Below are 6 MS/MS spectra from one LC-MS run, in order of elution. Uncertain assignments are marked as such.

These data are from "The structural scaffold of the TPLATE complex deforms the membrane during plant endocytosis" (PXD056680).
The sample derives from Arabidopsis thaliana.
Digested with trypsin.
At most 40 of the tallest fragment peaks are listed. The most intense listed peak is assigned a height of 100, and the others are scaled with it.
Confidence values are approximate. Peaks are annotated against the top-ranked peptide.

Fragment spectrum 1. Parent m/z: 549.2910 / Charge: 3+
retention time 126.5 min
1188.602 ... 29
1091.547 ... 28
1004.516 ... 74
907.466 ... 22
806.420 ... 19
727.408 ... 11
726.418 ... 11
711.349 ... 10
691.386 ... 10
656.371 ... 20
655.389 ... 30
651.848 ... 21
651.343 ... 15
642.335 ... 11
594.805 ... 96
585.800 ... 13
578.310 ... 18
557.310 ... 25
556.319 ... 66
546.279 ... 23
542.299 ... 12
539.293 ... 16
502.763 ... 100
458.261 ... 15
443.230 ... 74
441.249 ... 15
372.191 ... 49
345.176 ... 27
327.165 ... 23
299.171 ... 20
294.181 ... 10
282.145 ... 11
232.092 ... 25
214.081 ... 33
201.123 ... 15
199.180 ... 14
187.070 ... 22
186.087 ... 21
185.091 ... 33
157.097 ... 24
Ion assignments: 157.097 internal-PS-CO, 185.091 internal-PS, 201.123 internal-SL, 214.081 b2-H2O, 232.092 b2, 282.145 internal-PSP, 294.181 y2, 327.165 b3-H2O, 345.176 b3, 441.249 y3, 458.261 b4, 502.763 y8^2, 546.279 y9^2, 578.310 y4, 585.800 y10-H2O^2, 594.805 y10^2, 651.343 y11^2, 651.848 y11^2 isotope, 691.386 y5, 711.349 internal-PTDLHF, 806.420 y6, 907.466 y7, 1004.516 y8, 1091.547 y9, 1188.602 y10
Plausible peptides:
#1 [Carbamidomethyl]-SSLLPSPTDLHFFK, more likely than not, 70%
Observed mass: 1644.851 Da

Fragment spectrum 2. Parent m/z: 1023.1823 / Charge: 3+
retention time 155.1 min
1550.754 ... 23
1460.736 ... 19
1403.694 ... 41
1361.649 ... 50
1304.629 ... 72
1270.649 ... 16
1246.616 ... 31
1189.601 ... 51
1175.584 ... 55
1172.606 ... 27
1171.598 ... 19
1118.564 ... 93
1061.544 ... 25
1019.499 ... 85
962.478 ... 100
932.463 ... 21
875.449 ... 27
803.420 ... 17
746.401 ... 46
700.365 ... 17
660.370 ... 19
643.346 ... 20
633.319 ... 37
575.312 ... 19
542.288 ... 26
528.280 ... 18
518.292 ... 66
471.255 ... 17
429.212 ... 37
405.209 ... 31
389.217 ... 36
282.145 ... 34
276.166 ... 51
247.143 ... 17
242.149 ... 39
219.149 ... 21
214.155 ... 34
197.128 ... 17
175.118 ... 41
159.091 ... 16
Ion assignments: none made
Plausible peptides: unassigned
Observed mass: 3066.525 Da

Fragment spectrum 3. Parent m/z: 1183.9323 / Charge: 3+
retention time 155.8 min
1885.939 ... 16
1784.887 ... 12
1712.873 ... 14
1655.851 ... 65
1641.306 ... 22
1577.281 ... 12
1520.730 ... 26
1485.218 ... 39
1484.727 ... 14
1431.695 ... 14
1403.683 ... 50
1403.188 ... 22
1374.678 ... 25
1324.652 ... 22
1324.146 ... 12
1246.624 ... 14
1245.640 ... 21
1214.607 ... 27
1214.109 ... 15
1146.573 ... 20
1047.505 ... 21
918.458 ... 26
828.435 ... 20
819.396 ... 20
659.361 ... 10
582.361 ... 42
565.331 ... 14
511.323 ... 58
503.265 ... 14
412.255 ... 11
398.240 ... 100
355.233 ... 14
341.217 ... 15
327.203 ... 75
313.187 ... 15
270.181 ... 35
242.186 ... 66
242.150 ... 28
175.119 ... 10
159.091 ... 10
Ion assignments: 159.091 Imm-W, 242.150 internal-IGA, 242.186 a2, 270.181 b2, 313.187 internal-GALA, 327.203 b3, 355.233 internal-IGAL, 398.240 b4, 503.265 y4, 511.323 b5, 582.361 b6, 659.361 y5, 819.396 y6, 828.435 y14^2, 918.458 y7, 1047.505 y8, 1146.573 y9, 1214.109 y21^2, 1214.607 y21^2 isotope, 1245.640 y10, 1324.146 y23^2, 1324.652 y23^2 isotope, 1374.678 y11, 1403.188 y25^2, 1403.683 y25^2 isotope, 1484.727 y26^2, 1485.218 y26^2 isotope, 1655.851 y14, 1784.887 y15, 1885.939 y16
Plausible peptides:
#1 [Carbamidomethyl]-VIGALAYGTGYGALNWTEPALEVVEVC[Carbamidomethyl]RPC[Carbamidomethyl]VK, more likely than not, 75%
Observed mass: 3548.775 Da

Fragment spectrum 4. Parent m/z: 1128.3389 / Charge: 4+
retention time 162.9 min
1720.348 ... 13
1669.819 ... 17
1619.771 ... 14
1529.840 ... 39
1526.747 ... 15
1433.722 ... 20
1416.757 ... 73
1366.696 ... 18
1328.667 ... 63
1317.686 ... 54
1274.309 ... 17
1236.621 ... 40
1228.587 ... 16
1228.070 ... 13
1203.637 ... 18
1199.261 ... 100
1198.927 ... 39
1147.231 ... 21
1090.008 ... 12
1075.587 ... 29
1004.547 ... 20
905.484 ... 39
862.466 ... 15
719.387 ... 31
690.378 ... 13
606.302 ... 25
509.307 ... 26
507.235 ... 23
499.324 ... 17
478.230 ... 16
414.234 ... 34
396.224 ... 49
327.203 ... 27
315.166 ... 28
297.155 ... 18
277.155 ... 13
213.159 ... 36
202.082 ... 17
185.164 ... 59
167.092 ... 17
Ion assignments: 185.164 a2, 202.082 internal-NS, 213.159 b2, 277.155 internal-IY, 297.155 internal-NSI-H2O, 315.166 internal-NSI, 327.203 b3, 396.224 b4-H2O, 414.234 b4, 478.230 internal-NSIY, 507.235 y4, 509.307 b5-H2O, 606.302 y5, 690.378 b6, 719.387 y6, 862.466 y15^2, 905.484 y8, 1004.547 y9, 1075.587 y10, 1198.927 y32^3, 1199.261 y32^3 isotope, 1203.637 y11, 1236.621 y33^3, 1274.309 y34^3, 1317.686 y12, 1328.667 y35^3, 1416.757 y13, 1526.747 y26^2, 1529.840 y14, 1619.771 y28^2
Plausible peptides:
#1 LVNSIYILGVTVADHDNSINVFEC[Carbamidomethyl]IH[Carbamidomethyl]IVNQAVSVIVTAC[Carbamidomethyl]R, more likely than not, 65%
#2 LVNSIYILGVTVADH[Carbamidomethyl]DNSINVFEC[Carbamidomethyl]IHIVNQAVSVIVTAC[Carbamidomethyl]R, less likely, 5%
These differ only in where the modification sits.
Observed mass: 4509.326 Da

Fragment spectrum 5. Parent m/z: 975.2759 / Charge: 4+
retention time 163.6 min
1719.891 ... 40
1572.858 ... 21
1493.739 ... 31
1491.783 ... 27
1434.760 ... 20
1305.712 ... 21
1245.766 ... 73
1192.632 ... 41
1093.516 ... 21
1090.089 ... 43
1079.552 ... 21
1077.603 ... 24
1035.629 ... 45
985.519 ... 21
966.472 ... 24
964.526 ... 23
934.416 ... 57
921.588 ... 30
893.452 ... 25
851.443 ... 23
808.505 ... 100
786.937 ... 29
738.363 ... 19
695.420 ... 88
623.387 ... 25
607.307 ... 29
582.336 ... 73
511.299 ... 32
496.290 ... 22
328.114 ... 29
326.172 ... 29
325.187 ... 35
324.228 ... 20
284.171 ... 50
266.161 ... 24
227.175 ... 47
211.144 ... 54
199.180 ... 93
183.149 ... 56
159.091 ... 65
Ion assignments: 159.091 Imm-W, 183.149 internal-PL-CO, 199.180 a2, 211.144 internal-PL, 227.175 b2, 266.161 y2-H2O, 284.171 y2, 324.228 internal-PLL, 325.187 internal-PLN, 326.172 internal-LDP, 328.114 internal-DPD, 496.290 b4-H2O, 511.299 y4, 582.336 y5, 607.307 internal-PLLAD[Dehydrated]D, 623.387 y11^2, 695.420 y6, 786.937 y14^2, 808.505 y7, 851.443 b15-H2O^2, 921.588 y8, 964.526 b8, 1035.629 y9, 1077.603 b9, 1090.089 y20^2, 1192.632 b10, 1245.766 y11, 1305.712 b11, 1434.760 b12, 1491.783 b13, 1572.858 y14, 1719.891 b15
Plausible peptides:
#1 LIWTIAEHIDLEGLDPLLAD[Dehydrated]DPDDPLNIIIANIHK, about even, 40%
#2 LIWTIAEHIDLEGLDPLLADD[Dehydrated]PDDPLNIIIANIHK, about even, 40%
These differ only in where the modification sits.
Observed mass: 3897.074 Da

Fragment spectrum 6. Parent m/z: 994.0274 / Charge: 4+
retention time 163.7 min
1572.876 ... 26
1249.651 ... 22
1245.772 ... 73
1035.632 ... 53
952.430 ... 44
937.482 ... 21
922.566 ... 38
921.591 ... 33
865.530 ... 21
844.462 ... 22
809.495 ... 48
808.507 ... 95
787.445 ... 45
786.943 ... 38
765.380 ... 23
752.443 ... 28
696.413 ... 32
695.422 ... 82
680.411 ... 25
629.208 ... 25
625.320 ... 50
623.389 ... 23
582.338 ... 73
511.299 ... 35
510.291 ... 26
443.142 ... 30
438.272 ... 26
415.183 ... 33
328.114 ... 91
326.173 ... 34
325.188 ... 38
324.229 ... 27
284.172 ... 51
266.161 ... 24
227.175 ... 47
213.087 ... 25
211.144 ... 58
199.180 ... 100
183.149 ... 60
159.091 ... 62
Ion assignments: 159.091 Imm-W, 183.149 internal-PL-CO, 199.180 a2, 211.144 internal-PL, 213.087 internal-DP, 227.175 b2, 266.161 y2-H2O, 284.172 y2, 324.229 internal-PLL, 325.188 internal-PLN, 326.173 internal-LDP, 328.114 internal-DDP, 415.183 internal-DLEG, 438.272 internal-PLNI, 443.142 internal-DDPD, 510.291 internal-PLLAD, 511.299 y4, 582.338 y5, 623.389 y11^2, 625.320 internal-PLLADD, 680.411 b6-H2O, 695.422 y6, 786.943 y14^2, 787.445 y14^2 isotope, 808.507 y7, 844.462 y15^2, 921.591 y8, 937.482 b16^2, 1035.632 y9, 1245.772 y11, 1249.651 b10, 1572.876 y14
Plausible peptides:
#1 LIWTIAEH[Carbamidomethyl]IDLEGLDPLLADDPDDPLNIIIANIHK, less likely, 30%
#2 LIWTIAE[Carbamidomethyl]HIDLEGLDPLLADDPDDPLNIIIANIHK, less likely, 5%
These differ only in where the modification sits.
Observed mass: 3972.080 Da